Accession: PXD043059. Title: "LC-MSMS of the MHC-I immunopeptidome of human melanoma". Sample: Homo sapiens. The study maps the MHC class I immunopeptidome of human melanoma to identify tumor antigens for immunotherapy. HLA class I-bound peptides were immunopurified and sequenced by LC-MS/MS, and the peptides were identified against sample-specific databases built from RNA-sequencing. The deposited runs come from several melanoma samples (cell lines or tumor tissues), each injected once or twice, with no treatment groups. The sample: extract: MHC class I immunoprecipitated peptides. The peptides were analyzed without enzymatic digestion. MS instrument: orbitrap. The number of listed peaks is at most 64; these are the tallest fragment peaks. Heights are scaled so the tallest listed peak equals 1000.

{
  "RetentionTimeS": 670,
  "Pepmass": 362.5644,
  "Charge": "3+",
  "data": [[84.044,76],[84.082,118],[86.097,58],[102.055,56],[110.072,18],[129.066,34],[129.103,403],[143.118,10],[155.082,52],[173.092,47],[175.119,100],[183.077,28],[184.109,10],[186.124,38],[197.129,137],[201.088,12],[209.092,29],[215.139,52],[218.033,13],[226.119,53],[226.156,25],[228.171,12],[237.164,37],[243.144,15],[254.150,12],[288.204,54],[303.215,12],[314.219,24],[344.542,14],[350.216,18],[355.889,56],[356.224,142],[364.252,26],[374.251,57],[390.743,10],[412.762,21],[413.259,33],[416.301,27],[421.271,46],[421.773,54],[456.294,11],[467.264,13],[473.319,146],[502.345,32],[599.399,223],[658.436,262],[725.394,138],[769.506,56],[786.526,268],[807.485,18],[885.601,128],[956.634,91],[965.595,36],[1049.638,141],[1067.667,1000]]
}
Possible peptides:
#1 EAVKGKGKLR (very high)
Precursor error: -0.3 ppm; Backbone bonds with an ion: 9 of 9; Species: Homo sapiens
Peak assignments:
175.119: y1
288.204: y2
416.301: y3
473.319: y4
237.164: y4^2+
658.436: y6
786.526: y7
885.601: y8
956.634: y9
201.088: b2
243.144: b5^2+
456.294: b9^2+
769.506: y7-NH3
183.077: b2-H2O
467.264: b5-H2O
390.743: b8-H2O^2+
102.055: a1
173.092: a2
314.219: int KGK
84.044: imm. E-H2O
84.082: imm. K-NH3
86.097: imm. L/I